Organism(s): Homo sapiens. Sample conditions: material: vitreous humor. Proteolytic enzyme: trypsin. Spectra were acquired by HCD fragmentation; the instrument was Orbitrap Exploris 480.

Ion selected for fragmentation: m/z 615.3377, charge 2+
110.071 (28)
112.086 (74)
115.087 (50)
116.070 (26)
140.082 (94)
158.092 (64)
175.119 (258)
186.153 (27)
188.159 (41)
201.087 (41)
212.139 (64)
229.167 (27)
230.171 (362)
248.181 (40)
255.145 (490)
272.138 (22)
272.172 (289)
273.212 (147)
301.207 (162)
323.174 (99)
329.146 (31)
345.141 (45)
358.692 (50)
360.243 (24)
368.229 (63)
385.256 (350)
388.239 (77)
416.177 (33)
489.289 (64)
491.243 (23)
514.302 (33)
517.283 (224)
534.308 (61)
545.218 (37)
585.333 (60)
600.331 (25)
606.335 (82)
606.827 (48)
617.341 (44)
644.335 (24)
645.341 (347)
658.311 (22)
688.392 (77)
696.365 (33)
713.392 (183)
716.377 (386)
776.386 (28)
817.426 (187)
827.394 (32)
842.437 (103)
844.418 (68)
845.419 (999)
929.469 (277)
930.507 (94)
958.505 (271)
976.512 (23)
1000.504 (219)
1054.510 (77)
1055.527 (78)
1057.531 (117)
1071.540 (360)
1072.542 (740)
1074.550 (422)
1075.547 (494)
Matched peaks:
* 112.086 = imm(R-NH3)
* 158.092 = y(1)-NH3
* 175.119 = y(1)
* 201.087 = AE internal
* 230.171 = intact tag
* 255.145 = y(2)-NH3
* 272.172 = y(2)
* 273.212 = a(1)
* 301.207 = b(1)
* 329.146 = EQA internal
* 345.141 = SEQ internal
* 360.243 = a(2)
* 368.229 = y(3)-NH3
* 385.256 = y(3)
* 388.239 = b(2)
* 416.177 = SEQA internal
* 489.289 = a(3)
* 514.302 = y(4)
* 517.283 = b(3)
* 585.333 = y(5)
* 606.335 = precursor-H2O++
* 606.827 = precursor-NH3++
* 617.341 = a(4)
* 645.341 = b(4)
* 696.365 = y(6)-NH3
* 713.392 = y(6)
* 716.377 = b(5)
* 817.426 = a(6)
* 842.437 = y(7)
* 845.419 = b(6)
* 929.469 = y(8)
* 930.507 = a(7)
* 958.505 = b(7)
Proposed peptide: (tmt)-ASEQAELPR, 99%
Modified residues: a TMT 6/10/11-plex tag on the N-terminus
Error: -0.5 ppm
Cleavages seen: 8 of 8
Protein: Out at first protein homolog (OAF, Q86UD1)
Location: 195-203
Observed mass: 1228.661 Da
Stretches of unproven order: none